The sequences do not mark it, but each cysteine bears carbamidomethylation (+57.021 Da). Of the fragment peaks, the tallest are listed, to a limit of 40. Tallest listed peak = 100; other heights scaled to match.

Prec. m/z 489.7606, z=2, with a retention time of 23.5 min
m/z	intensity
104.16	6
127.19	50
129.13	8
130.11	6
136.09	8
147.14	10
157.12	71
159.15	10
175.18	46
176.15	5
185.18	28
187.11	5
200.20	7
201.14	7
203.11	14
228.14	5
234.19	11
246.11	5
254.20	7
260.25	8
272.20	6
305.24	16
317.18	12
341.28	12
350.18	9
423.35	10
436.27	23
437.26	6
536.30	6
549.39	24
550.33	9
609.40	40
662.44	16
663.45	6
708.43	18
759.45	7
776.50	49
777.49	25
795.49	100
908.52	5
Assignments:
y1 +K: 147.14
y2 +S: 234.19
y3 +A: 305.24
y4 +M: 436.27
y5 +L: 549.39
y6 +L: 662.44
y7 +N: 776.50
b2 +AM: 203.11
b3 +N: 317.18
y1-H2O: 129.13
y7-NH3: 759.45
b2-H2O: 185.18
a2: 175.18
immonium M: 104.16
y4 iso1: 437.26
y5 iso1: 550.33
y6 iso1: 663.45
y7 iso1: 777.49
Interpretation: AMNLLMASK
Est. probability: 99%
Molecular formula: C41H75N11O12S2; Matched intensity: 44%; Protein: Adenosylhomocysteinase (Nmar_0964, A9A2E9); Observed mass: 977.507 Da; Residues the ladder does not order: A1-M2

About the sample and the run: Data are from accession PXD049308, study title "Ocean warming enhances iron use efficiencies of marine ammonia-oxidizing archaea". The sample comes from Nitrosopumilus maritimus SCM1. Sample conditions: strain: SCM1; material: whole cells; medium: trace metal clean medium with 1 mM ammonia. Digest: trypsin. These spectra were measured on Orbitrap Fusion. Fragment tolerance: 0.5 m/z.